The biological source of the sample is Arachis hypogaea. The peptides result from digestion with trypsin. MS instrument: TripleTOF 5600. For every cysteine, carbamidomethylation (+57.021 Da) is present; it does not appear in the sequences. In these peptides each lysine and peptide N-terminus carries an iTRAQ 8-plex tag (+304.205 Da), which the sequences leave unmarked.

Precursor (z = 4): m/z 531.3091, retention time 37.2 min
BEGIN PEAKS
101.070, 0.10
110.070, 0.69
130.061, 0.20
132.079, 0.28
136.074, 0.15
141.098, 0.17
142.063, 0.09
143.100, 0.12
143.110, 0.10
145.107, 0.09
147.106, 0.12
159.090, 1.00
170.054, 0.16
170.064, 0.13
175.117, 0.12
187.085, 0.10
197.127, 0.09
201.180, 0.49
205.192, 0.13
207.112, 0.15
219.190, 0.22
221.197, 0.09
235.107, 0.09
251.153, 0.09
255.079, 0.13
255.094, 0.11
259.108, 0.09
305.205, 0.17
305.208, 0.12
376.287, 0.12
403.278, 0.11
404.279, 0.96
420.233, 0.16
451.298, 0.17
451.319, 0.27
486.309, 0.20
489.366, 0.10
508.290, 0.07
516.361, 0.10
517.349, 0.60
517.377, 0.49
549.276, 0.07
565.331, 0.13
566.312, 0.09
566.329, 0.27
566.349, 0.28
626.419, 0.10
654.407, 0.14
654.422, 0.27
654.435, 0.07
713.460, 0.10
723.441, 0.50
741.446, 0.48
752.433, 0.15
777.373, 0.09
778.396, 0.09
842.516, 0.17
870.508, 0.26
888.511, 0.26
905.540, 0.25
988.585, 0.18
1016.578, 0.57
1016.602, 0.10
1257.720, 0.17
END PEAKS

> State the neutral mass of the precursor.
With 1.00728 as the proton mass, (m/z − 1.00728) × 4 = 2121.207 Da.

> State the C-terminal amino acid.
Lysine (K).

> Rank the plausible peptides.
VLHSFQLQLWDK
ID confidence: 0.99

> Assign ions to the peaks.
101.070  immonium Q
110.070  immonium H
159.090  immonium W
207.112  internal SF-CO
235.107  internal SF
376.287  a1
404.279  b1
451.319  y1
489.366  a2
565.331  b7 2+
566.349  y2
626.419  a3
654.422  b3
713.460  a4
723.441  b4-H2O
741.446  b4
752.433  y3
870.508  b5-H2O
888.511  b5
988.585  a6
1016.578  b6
1257.720  b8

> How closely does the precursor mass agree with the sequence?
m/z calculated: 531.3122. Resulting error: -5.8 ppm.

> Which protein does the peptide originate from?
Alpha-methyl-mannoside-specific lectin (Ahy_B09g098980, A0A444XTG3), residues 71 to 82; the same sequence is also encoded elsewhere (other genes: 1).

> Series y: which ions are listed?
y1, y2 and y3.

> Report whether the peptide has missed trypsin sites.
It has none.